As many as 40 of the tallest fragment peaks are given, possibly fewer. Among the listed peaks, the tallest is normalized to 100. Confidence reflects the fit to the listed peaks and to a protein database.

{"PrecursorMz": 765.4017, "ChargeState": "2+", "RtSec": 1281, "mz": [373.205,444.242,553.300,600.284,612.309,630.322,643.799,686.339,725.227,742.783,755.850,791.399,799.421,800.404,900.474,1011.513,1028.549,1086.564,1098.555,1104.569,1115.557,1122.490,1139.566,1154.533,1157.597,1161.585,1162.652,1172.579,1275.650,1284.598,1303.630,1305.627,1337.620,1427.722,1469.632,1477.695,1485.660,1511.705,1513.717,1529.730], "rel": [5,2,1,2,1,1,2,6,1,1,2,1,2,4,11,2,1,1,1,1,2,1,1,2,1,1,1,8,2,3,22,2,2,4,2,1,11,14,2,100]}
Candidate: LIMGSQTLNQAPEK - 99%
Mods: none; Molecular formula: C65H112N18O22S; Share of listed intensity explained: 30%; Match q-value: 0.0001; From protein: Eukaryotic translation initiation factor 3 subunit M (PDIGIT_LOCUS14988, A0A9W4UWS2); Species: Periconia digitata; Observed mass: 1528.789 Da
Explained peaks:
y3	373.21
y4	444.24
b6-H2O	612.31
b6	630.32
y12-NH3^2	643.80
y6	686.34
y7	799.42
y8	900.47
y9-NH3	1011.51
y9	1028.55
b10	1086.56
y10-NH3	1098.56
y10	1115.56
b11-H2O	1139.57
b11	1157.60
y11	1172.58
y12	1303.63

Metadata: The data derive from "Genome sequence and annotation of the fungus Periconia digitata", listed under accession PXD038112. This sample is of Periconia digitata origin. Proteolysis was carried out with trypsin. The experiment used timsTOF Pro as its mass spectrometer.